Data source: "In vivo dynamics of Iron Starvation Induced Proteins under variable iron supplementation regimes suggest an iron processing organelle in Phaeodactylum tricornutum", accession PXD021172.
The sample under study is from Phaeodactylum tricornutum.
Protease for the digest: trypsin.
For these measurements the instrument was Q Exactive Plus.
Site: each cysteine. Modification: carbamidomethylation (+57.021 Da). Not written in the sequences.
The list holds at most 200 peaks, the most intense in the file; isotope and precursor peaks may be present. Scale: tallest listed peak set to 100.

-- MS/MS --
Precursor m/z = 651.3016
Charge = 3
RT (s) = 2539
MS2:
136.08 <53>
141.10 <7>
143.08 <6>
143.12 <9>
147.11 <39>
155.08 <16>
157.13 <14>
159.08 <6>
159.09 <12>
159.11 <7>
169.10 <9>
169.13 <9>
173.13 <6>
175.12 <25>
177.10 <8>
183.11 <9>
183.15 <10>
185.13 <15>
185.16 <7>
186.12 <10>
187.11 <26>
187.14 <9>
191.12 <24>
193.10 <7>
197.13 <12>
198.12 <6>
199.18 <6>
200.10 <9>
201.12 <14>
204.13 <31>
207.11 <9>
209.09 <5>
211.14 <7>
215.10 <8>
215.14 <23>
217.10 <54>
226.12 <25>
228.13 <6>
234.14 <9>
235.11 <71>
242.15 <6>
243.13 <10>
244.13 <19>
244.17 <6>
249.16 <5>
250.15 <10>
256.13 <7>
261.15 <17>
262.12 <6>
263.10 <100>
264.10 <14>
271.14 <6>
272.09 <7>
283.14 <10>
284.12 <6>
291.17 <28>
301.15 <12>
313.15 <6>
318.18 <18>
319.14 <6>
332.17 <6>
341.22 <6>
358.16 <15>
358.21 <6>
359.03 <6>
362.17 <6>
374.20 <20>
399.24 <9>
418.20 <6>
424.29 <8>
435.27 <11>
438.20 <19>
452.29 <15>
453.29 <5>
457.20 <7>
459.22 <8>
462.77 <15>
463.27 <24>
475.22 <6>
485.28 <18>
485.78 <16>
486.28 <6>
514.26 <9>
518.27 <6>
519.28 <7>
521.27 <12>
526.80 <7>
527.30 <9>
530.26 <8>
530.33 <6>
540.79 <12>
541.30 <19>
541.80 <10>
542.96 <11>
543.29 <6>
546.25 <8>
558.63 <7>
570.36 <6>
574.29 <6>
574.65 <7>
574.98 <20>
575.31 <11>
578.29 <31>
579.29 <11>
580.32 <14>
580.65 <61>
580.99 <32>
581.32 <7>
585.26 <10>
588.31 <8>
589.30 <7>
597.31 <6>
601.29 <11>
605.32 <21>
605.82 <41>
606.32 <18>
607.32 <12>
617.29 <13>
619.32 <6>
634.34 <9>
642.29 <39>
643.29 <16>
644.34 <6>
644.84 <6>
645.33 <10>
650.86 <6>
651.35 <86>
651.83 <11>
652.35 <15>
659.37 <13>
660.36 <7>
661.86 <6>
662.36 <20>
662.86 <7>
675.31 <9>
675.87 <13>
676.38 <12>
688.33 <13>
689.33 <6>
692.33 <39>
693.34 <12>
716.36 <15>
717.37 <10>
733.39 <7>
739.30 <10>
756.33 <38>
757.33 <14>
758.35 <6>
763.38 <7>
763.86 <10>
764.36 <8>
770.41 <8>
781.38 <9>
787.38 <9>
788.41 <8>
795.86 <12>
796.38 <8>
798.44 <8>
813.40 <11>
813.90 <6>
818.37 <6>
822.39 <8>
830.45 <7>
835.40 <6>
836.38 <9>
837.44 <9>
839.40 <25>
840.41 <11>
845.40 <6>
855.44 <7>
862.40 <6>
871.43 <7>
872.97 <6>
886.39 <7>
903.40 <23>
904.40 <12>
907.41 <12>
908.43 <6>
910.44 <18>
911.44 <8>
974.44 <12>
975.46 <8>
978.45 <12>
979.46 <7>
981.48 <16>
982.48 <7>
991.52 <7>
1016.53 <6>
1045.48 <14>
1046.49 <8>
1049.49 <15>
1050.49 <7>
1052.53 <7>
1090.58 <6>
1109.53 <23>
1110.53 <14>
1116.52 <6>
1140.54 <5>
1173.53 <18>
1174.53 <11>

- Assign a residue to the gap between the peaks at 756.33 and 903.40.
  The two peaks differ by 147.07; this matches phenylalanine (F), residue mass 147.07.

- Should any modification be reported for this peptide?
  Yes, the peptide carries oxidation on M16.

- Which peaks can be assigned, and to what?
  147.11 y1 +K, 234.14 y2 +S, 291.17 y3 +G, 438.20 y4 +M[Oxidation], 585.26 y5 +F, 642.29 y6 +G, 756.33 y7 +N, 903.40 y8 +F, 974.44 y9 +A, 1045.48 y10 +A, 1173.53 y12 +GA, 795.86 y16^2, 845.40 y17^2 +V, 263.10 b2 +FD, 362.17 b3 +V, 836.38 b8, 907.41 b9 +A, 978.45 b10 +A, 1049.49 b11 +A, 374.20 y4-64, 521.27 y5-64, 578.29 y6-64, 692.33 y7-64, 739.30 y7-17, 839.40 y8-64, 910.44 y9-64, 981.48 y10-64, 1109.53 y12-64, 763.86 y16-64^2, 813.40 y17-64^2, 818.37 b8-18, 675.31 b14-18^2, 235.11 a2, 200.10 int GAA, 271.14 int GAAA, 301.15 int DKG, 319.14 int FNG, 264.10 b2 13C, 579.29 y6-64 13C, 643.29 y6 13C, 693.34 y7-64 13C, 757.33 y7 13C, 764.36 y16-64^2 13C, 813.90 y17-64^2 13C, 840.41 y8-64 13C, 904.40 y8 13C, 908.43 b9 13C, 911.44 y9-64 13C, 979.46 b10 13C, 982.48 y10-64 13C, 1046.49 y10 13C, 1050.49 b11 13C, 1110.53 y12-64 13C, 1174.53 y12 13C

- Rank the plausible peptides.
  1. FDVSSDKGAAAFNGFM[Oxidation]GSK (99%)

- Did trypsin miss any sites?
  The chain stayed uncut after K7, which makes 1.

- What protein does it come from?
  Translation elongation factor EF1B beta/delta subunit guanine nucleotide exchange domain-containing protein (PTTT1_LOCUS23195, A0A8J9X2J4), residues 40 to 58.

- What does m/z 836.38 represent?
  m/z 836.38 is assigned as b8, that is, the first 8 residues (FDVSSDKG), charge 1+.

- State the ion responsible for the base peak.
  m/z 263.10 = b2; the first 2 residues (FD), charge 1+.